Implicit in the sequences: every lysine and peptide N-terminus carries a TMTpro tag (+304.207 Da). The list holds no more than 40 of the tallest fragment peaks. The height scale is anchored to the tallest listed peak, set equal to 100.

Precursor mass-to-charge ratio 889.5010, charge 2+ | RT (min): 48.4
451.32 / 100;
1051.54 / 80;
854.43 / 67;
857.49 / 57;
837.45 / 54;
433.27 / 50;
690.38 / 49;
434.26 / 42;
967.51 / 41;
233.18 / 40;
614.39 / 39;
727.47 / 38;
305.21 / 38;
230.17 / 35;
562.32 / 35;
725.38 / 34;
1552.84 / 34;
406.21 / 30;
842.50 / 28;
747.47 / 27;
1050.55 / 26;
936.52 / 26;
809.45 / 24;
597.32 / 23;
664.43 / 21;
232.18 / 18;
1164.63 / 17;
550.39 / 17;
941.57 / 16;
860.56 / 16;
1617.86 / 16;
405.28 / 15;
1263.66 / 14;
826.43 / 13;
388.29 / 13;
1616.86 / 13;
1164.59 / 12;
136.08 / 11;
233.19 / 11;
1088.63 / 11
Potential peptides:
1) QEQFVDLYK (90%)
Modified residues: only the fixed ones; Elemental formula: C70[13C]14H130N14[15N]4O23; Monoisotopic mass: 1776.9907 Da; Share of listed intensity explained: 50%; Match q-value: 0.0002; Neutral mass: 1776.987 Da
Assignments:
451.32 / 100 <y1>;
1051.54 / 80 <b6>;
854.43 / 67 <none>;
857.49 / 57 <none>;
837.45 / 54 <b4>;
433.27 / 50 <b1>;
690.38 / 49 <b3>;
434.26 / 42 <none>;
967.51 / 41 <none>;
233.18 / 40 <none>;
614.39 / 39 <y2>;
727.47 / 38 <y3>;
305.21 / 38 <cleaved tag>;
230.17 / 35 <none>;
562.32 / 35 <b2>;
725.38 / 34 <none>;
1552.84 / 34 <none>;
406.21 / 30 <none>;
842.50 / 28 <y4>;
747.47 / 27 <none>;
1050.55 / 26 <none>;
936.52 / 26 <b5>;
809.45 / 24 <a4>;
597.32 / 23 <none>;
664.43 / 21 <none>;
232.18 / 18 <none>;
1164.63 / 17 <b7>;
550.39 / 17 <none>;
941.57 / 16 <y5>;
860.56 / 16 <none>;
1617.86 / 16 <none>;
405.28 / 15 <a1>;
1263.66 / 14 <none>;
826.43 / 13 <none>;
388.29 / 13 <none>;
1616.86 / 13 <none>;
1164.59 / 12 <none>;
136.08 / 11 <imm Y>;
233.19 / 11 <none>;
1088.63 / 11 <y6>
Apparently also in the isolation window: EYQELM(+15.99)NVK/2 at m/z 889.49, with 550.39 [y2], 597.32 [b2], 664.43 [y3], 725.38 [b3], 854.43 [b4], 967.51 [b5]

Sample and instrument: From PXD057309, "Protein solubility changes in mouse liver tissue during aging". Source species: Mus musculus. The sample: run type: fraction series; material: liver; fraction: 40. Proteolytic enzyme: trypsin. Spectra from Orbitrap Exploris 480, fragmentation method HCD.